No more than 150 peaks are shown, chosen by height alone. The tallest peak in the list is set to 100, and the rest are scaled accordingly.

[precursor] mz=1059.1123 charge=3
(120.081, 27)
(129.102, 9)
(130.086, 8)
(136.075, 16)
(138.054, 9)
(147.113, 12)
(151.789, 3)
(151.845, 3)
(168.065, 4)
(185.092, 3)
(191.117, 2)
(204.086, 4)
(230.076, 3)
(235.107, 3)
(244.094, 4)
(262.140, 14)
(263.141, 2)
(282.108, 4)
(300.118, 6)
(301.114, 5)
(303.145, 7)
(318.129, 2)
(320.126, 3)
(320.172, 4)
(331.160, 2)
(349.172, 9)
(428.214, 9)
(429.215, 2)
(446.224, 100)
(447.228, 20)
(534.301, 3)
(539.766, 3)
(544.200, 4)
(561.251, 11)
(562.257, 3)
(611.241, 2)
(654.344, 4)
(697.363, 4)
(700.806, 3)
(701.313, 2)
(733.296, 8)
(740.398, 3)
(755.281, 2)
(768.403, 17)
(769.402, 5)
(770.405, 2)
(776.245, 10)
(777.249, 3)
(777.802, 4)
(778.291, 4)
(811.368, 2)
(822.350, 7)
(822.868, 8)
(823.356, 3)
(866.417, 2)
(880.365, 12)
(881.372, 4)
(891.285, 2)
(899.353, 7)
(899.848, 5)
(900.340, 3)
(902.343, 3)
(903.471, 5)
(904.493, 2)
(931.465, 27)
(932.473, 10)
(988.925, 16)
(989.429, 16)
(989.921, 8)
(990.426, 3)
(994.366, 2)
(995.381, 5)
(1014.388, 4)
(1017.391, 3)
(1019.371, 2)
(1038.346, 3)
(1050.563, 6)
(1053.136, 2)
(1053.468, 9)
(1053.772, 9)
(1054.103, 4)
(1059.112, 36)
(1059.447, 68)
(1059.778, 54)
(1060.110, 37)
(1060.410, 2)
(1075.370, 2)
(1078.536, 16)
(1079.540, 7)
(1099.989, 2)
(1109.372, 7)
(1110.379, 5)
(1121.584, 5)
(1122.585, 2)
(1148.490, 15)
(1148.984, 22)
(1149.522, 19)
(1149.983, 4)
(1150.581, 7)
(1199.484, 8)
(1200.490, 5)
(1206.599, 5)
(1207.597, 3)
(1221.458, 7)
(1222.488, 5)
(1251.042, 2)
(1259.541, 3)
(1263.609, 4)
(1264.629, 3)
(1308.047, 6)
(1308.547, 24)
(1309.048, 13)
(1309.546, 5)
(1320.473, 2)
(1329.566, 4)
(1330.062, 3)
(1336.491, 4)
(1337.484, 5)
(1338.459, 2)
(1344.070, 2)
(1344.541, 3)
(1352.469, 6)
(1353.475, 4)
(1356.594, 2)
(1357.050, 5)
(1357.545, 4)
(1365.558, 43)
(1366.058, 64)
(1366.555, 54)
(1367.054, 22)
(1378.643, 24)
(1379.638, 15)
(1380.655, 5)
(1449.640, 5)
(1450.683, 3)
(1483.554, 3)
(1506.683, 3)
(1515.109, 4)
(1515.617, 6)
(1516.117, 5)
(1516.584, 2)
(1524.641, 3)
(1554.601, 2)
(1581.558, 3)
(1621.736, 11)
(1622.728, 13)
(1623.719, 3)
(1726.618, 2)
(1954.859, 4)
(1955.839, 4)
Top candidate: YRLTYAYFAGGDAGDAFDGFDFGDDPSDK and a sodium ion in place of a proton (+21.982 Da), position not fixed by the fragments
Confidence: 90%
Could also be: nothing close
Protein's organism: Homo sapiens
Measured neutral mass: 3174.315 Da
Fragment ions: 120.081 = immonium F; 129.102 = y1-H2O; 130.086 = y1-NH3; 136.075 = immonium Y; 147.113 = y1; 185.092 = internal PS; 230.076 = internal GGD; 235.107 = internal YA; 244.094 = internal GDA; 262.140 = y2; 263.141 = y2 13C; 282.108 = internal DPS-H2O; 300.118 = internal DPS; 301.114 = internal AGGD; 303.145 = b2-NH3; 320.126 = internal FDG; 320.172 = b2; 331.160 = y3-H2O; 349.172 = y3; 428.214 = y4-H2O; 429.215 = y4-H2O 13C; 446.224 = y4; 447.228 = y4 13C; 534.301 = b4; 539.766 = b8 2+; 561.251 = y5; 562.257 = y5 13C; 611.241 = y11 2+; 697.363 = b5; 733.296 = y7; 768.403 = b6; 769.402 = b6 13C; 770.405 = b6 13C2; 777.802 = y14 2+; 811.368 = b15 2+; 880.365 = y8; 881.372 = y8 13C; 899.353 = y17 2+; 899.848 = y17 2+ 13C; 903.471 = a7; 931.465 = b7; 932.473 = b7 13C; 1017.391 = y9; 1059.112 = precursor 3+; 1059.447 = precursor 3+ 13C; 1059.778 = precursor 3+ 13C2; 1060.110 = precursor 3+ 13C3; 1078.536 = b8; 1079.540 = b8 13C; 1148.490 = b21 2+; 1148.984 = b21 2+ 13C; 1206.599 = b10; 1207.597 = b10 13C; 1221.458 = y11; 1263.609 = b11; 1308.047 = b24 2+; 1336.491 = y12; 1337.484 = y12 13C; 1357.050 = b25-NH3 2+; 1357.545 = b25-NH3 2+ 13C; 1365.558 = b25 2+; 1366.058 = b25 2+ 13C; 1366.555 = b25 2+ 13C2; 1367.054 = b25 2+ 13C3; 1378.643 = b12; 1379.638 = b12 13C; 1483.554 = y13; 1506.683 = b14; 1515.109 = b28 2+; 1515.617 = b28 2+ 13C; 1516.117 = b28 2+ 13C2; 1554.601 = y14; 1621.736 = b15; 1622.728 = b15 13C; 1623.719 = b15 13C2; 1726.618 = y16; 1954.859 = b18

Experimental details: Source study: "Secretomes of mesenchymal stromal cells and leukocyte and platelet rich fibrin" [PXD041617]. Sample species: Homo sapiens. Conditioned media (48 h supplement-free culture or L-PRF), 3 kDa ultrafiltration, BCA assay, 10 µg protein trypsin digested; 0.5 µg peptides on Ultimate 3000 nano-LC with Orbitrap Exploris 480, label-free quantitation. Experimental condition: material: L-PRF conditioned medium; extract: conditioned medium, 3 kDa ultrafiltration. Protease used: trypsin. Fragmented using HCD.